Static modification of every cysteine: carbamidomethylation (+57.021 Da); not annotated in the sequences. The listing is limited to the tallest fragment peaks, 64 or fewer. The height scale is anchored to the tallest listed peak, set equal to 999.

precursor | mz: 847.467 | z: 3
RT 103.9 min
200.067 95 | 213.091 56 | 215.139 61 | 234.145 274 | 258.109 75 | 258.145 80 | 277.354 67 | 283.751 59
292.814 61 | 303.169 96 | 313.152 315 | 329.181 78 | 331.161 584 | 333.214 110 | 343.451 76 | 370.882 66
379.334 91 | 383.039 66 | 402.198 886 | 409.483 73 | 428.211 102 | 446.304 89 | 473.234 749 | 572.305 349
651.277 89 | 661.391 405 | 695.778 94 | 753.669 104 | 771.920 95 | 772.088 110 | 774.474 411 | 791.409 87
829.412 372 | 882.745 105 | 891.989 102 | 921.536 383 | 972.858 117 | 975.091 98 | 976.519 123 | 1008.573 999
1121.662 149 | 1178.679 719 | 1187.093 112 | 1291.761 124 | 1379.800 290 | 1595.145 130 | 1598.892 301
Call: (carb)-SSLAAVQELGYSLGISFLTNIVSK - fairly confident
Share of listed intensity explained: 78% | Protein: Zinc finger and BTB domain-containing protein 21 (ZBTB21, Q9ULJ3) | Location: 97-120 | Taxon: Homo sapiens
Fragment ions: b2-H2O (200.067), y4-NH3^2+ (215.139), y2 (234.145), int(QE) (258.109), int(SLG) (258.145), a3 (303.169), b3-H2O (313.152), int(LTN) (329.181), b3 (331.161), y3 (333.214), b4 (402.198), y4 (446.304), b5 (473.234), b6 (572.305), y6 (661.391), y7 (774.474), b8 (829.412), y8 (921.536), y18-NH3^2+ (976.519), y9 (1008.573), y10 (1121.662), y11 (1178.679), y12 (1291.761), y15 (1598.892)

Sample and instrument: Sample origin: Homo sapiens. Protein cleavage by trypsin. The peptide ions were fragmented by HCD.